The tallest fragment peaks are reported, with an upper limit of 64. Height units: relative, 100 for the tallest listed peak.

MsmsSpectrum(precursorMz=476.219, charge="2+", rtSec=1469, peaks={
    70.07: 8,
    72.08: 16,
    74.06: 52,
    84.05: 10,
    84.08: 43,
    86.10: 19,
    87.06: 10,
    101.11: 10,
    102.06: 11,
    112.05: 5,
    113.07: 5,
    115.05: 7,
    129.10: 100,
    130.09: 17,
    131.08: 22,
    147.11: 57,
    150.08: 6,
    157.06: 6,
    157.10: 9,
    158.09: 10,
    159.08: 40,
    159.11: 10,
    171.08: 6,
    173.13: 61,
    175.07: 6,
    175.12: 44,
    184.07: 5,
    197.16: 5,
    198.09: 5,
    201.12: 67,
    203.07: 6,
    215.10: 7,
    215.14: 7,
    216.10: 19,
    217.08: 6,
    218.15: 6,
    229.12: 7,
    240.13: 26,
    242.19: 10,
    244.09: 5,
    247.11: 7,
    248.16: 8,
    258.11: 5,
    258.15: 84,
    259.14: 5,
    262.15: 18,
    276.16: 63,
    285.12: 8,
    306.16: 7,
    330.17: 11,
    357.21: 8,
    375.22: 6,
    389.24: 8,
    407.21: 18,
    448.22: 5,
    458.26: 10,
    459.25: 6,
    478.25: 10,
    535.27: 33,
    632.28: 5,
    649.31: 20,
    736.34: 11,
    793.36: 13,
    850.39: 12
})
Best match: TGGSNGATMR (0.99)
Chemical formula: C35H62N14O15S; Calculated mass: 950.4240 Da; Explained intensity: 29%; Bond coverage: 9 of 9; Neutral mass: 950.423 Da; Stretches of unproven order: none
Fragment assignments: 74.06 = a1, 87.06 = imm(N), 131.08 = a2, 158.09 = y1-NH3, 159.08 = b2, 175.12 = y1, 198.09 = b3-H2O, 216.10 = b3, 285.12 = b4-H2O, 306.16 = y2, 407.21 = y3, 478.25 = y4, 535.27 = y5, 632.28 = y6-NH3, 649.31 = y6, 736.34 = y7, 793.36 = y8, 850.39 = y9

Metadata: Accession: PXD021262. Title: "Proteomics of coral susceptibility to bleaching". Recorded for this sample: organism: Montipora capitata; material: coral tissue and skeletal matrix. The proteins underwent trypsin digestion. Fragmentation was carried out by HCD, with Q Exactive as the instrument.